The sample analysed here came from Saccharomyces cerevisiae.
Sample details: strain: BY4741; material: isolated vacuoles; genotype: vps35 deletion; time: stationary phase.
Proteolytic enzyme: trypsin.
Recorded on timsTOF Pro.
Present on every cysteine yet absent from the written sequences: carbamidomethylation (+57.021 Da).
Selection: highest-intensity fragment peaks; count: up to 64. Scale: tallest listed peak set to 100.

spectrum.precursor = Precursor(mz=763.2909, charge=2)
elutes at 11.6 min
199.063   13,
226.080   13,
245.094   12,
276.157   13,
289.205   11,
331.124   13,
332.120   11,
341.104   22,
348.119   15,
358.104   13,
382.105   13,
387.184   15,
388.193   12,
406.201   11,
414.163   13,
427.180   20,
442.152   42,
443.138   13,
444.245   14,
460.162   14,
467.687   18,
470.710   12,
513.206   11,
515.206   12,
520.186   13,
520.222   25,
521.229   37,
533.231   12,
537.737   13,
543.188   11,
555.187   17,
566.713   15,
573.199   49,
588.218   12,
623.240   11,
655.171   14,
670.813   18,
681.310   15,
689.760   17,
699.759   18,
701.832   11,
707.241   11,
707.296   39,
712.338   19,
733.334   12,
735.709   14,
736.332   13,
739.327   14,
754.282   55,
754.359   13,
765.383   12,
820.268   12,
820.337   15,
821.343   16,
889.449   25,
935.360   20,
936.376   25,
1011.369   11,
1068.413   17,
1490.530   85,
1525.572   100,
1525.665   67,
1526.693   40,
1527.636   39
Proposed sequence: ENDTMDNWDEEK
How sure: 99%
Modified residues: none
Monoisotopic mass: 1524.5675 Da
Share of listed intensity explained: 22%
Cleavages seen: 5 of 11
Precursor neutral mass: 1524.567 Da
Order not fixed by the main ion series: E1-T4, D9-K12
Interpreted peaks:
199.063   13 = none,
226.080   13 = b2-H2O,
245.094   12 = none,
276.157   13 = none,
289.205   11 = none,
331.124   13 = a3,
332.120   11 = none,
341.104   22 = b3-H2O,
348.119   15 = int(DTM),
358.104   13 = none,
382.105   13 = none,
387.184   15 = y3-H2O,
388.193   12 = none,
406.201   11 = none,
414.163   13 = none,
427.180   20 = none,
442.152   42 = b4-H2O,
443.138   13 = b4-NH3,
444.245   14 = none,
460.162   14 = b4,
467.687   18 = none,
470.710   12 = none,
513.206   11 = none,
515.206   12 = none,
520.186   13 = none,
520.222   25 = y4,
521.229   37 = none,
533.231   12 = none,
537.737   13 = none,
543.188   11 = none,
555.187   17 = none,
566.713   15 = none,
573.199   49 = none,
588.218   12 = none,
623.240   11 = none,
655.171   14 = none,
670.813   18 = none,
681.310   15 = none,
689.760   17 = y11-H2O(2+),
699.759   18 = none,
701.832   11 = none,
707.241   11 = none,
707.296   39 = none,
712.338   19 = none,
733.334   12 = none,
735.709   14 = none,
736.332   13 = none,
739.327   14 = none,
754.282   55 = prec-H2O(2+),
754.359   13 = none,
765.383   12 = none,
820.268   12 = b7,
820.337   15 = y6,
821.343   16 = none,
889.449   25 = none,
935.360   20 = y7,
936.376   25 = none,
1011.369   11 = none,
1068.413   17 = none,
1490.530   85 = none,
1525.572   100 = none,
1525.665   67 = none,
1526.693   40 = none,
1527.636   39 = none